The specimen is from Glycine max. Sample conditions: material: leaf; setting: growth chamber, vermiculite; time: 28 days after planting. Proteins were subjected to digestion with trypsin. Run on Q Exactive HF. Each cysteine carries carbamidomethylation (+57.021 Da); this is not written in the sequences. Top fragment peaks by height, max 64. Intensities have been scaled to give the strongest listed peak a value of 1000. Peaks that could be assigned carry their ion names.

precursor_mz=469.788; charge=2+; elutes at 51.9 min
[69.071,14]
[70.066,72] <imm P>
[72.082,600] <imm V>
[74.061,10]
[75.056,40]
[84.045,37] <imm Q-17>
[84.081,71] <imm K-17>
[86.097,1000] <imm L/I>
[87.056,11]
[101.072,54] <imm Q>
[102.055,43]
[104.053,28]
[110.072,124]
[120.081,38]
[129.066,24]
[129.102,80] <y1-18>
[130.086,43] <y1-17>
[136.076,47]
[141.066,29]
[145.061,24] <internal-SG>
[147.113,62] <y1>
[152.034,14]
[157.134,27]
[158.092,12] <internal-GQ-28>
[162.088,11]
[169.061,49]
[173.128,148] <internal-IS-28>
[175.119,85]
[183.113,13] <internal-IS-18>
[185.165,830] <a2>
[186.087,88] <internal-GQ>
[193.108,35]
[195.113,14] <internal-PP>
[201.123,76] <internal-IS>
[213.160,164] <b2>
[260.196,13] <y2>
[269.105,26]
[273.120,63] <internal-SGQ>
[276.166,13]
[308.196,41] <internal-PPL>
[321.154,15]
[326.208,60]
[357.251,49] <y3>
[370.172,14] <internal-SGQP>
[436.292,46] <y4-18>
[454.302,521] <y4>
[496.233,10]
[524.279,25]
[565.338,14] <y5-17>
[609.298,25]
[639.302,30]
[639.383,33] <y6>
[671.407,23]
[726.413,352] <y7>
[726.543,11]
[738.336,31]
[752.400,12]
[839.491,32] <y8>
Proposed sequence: VISGQPPLK [99%]
Cleavages seen: 7 of 8 | Residues the ladder does not order: G4-Q5